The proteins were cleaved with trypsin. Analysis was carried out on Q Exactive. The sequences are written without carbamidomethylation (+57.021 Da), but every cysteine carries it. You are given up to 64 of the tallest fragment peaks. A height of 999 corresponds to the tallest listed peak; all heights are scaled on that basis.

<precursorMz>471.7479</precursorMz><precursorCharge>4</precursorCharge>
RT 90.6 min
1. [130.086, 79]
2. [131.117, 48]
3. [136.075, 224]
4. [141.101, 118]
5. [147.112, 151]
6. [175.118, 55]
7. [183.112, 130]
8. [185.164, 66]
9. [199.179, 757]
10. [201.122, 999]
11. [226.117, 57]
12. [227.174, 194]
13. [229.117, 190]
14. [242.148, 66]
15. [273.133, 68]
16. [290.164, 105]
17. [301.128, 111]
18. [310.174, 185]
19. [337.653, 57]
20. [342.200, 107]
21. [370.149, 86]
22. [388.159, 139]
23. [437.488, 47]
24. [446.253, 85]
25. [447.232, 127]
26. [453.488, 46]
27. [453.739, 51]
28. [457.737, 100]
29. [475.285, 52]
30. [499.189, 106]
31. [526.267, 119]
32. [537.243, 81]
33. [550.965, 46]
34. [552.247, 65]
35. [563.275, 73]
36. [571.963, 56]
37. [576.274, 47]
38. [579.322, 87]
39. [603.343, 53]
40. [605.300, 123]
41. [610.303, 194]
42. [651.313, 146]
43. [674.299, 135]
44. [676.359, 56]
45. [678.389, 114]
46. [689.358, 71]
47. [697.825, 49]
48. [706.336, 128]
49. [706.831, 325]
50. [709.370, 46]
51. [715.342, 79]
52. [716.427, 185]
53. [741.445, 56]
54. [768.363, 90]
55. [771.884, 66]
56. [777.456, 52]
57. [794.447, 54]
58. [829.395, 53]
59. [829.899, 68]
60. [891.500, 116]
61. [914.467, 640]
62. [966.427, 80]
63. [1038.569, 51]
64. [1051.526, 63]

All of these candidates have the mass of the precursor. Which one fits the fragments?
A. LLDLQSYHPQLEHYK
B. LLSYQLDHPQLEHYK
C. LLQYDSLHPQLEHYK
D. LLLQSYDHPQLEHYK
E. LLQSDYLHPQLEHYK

LLDLQSYHPQLEHYK, labeled A. Compare the matched b and y ions: 15 for A, 11 for B, 11 for C, 11 for D and 11 for E.

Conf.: confident
Assigned peaks: y1-17 130.086; Y immonium 136.075; y1 147.112; a2 199.179; internal LD-28 201.122; internal PQ 226.117; b2 227.174; internal LD 229.117; internal LQ 242.148; internal YH-28 273.133; internal YH 301.128; y2 310.174; b3 342.200; internal SYH-18 370.149; internal SYH 388.159; y3 447.232; y7(2+) 457.737; y8(2+) 526.267; y4 576.274; internal PQLEH 605.300; y10(2+) 651.313; y5 689.358; y11-18(2+) 706.336; y11-17(2+) 706.831; y11(2+) 715.342; internal PQLEHY 768.363; y12(2+) 771.884; y13(2+) 829.395; y13(2+)+i 829.899; y7 914.467; y8 1051.526